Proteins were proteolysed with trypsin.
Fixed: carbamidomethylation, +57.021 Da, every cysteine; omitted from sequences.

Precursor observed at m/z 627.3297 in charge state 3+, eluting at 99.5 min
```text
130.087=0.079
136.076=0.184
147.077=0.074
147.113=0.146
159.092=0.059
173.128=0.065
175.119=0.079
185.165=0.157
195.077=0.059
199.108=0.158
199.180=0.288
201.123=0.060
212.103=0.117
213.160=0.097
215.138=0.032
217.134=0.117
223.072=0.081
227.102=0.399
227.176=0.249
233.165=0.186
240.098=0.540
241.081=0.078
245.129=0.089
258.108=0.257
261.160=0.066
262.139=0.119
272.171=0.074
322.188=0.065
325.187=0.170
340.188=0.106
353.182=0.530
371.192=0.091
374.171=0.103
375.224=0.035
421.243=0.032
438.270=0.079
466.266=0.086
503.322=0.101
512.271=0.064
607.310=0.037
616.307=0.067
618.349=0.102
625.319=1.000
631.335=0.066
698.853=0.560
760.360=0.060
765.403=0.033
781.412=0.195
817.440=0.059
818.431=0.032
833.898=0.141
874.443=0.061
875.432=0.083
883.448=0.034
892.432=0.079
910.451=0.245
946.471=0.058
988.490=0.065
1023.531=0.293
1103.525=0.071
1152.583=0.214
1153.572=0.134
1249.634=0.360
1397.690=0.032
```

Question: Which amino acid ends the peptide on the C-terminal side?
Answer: Lysine, symbol K.

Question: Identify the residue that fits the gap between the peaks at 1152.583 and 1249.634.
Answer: Taking the difference yields 97.051, in agreement with proline (P), residue mass 97.053.

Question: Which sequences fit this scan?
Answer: EQLIFPEIEYDKIDK
Confidence: 99%
Runners-up: none in contention

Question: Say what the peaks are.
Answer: y10^2 625.319, y11^2 698.853, b2-H2O 240.098, b3-H2O 353.182, int PE 227.102, y10 1249.634, y8 1023.531, int LI-CO 199.180, b2 258.108, int LI 227.176, y7 910.451, y9 1152.583, y6 781.412, int IF-CO 233.165, imm Y 136.076, int PE-CO 199.108, y1 147.113, y2 262.139, int FP-CO 217.134, int PEI 340.188, int FPE 374.171, y5 618.349, y4 503.322, b3 371.192, int FP 245.129, b4-H2O 466.266, y7-H2O 892.432, y1-NH3 130.087, b2-NH3 241.081, y10-H2O^2 616.307, int IF 261.160, y8^2 512.271, y3 375.224

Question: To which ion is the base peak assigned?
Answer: That peak, m/z 625.319, is y10^2: the last 10 residues (PEIEYDKIDK), charge 2+.